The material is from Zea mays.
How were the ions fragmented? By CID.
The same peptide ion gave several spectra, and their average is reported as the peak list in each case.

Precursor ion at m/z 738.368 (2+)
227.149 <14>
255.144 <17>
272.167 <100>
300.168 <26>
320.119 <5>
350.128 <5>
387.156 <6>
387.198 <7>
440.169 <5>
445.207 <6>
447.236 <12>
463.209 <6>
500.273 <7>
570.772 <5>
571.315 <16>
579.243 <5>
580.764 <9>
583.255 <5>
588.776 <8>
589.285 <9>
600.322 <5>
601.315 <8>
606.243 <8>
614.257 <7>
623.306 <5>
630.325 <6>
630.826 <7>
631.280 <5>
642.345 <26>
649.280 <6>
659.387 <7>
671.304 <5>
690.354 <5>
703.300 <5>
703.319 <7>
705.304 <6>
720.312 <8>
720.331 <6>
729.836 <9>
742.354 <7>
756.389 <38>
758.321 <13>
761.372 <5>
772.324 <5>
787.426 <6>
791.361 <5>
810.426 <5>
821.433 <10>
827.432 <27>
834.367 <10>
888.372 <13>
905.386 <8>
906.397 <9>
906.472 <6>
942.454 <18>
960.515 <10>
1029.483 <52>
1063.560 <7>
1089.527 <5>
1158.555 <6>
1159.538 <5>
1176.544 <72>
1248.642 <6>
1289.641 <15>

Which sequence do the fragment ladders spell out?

The precursor m/z of 738.368 at charge 2+ translates to a neutral mass of 1474.721 Da.

y ladder from the C-terminus, baseline water + proton = 19.018:
y2 272.167: +253.149 = a gap (could be P + R, in either order)
y3 387.198: +115.031 = D
y4 500.273: +113.075 = L/I
y5 571.315: +71.042 = A
y6 642.345: +71.030 = A
y7 756.389: +114.044 = N
y8 827.432: +71.043 = A
y9 942.454: +115.022 = D
y10 1029.483: +87.029 = S
y11 1176.544: +147.061 = F
y12 1289.641: +113.097 = L/I
Between the last y ion and the whole peptide (MH+): 186.09 = W

The b-ion series, read from the N-terminus, with a start of 1.007 (one proton):
b2 300.168: +299.161 = a gap (could be L/I + W, in either order)
b3 447.236: +147.068 = F
b5 649.280: +202.044 = a gap (could be D + S, in either order)
b6 720.331: +71.051 = A
b7 834.367: +114.036 = N
b8 905.386: +71.019 = A
b10 1089.527: +184.141 = a gap (could be A + L/I, in either order)
From the end of the b ladder to the whole peptide (MH+, less water): 368.19 = an open gap

What the steps support is WLFSDANAALD<253.149>; they leave the rest open. L is written for L/I.

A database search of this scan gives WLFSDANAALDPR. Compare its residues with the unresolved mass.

253.149 Da is PR, whose residues add up to 253.154.
The whole peptide comes to 1474.720 Da, against 1474.721 measured.

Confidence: secure, 99%
Fragment ions:
272.17	y2
387.20	y3
500.27	y4
571.32	y5
642.35	y6
756.39	y7
827.43	y8
942.45	y9
1029.48	y10
1176.54	y11
588.78	y11(2+)
1289.64	y12
300.17	b2
447.24	b3
649.28	b5
720.33	b6
834.37	b7
905.39	b8
1089.53	b10
255.14	y2-17
463.21	y9-17(2+)
1158.56	y11-18
1159.54	y11-17
631.28	b5-18
888.37	b8-17
729.84	parent-17(2+)
350.13	internal FSD
589.29	y11(2+)+i
906.40	b8+i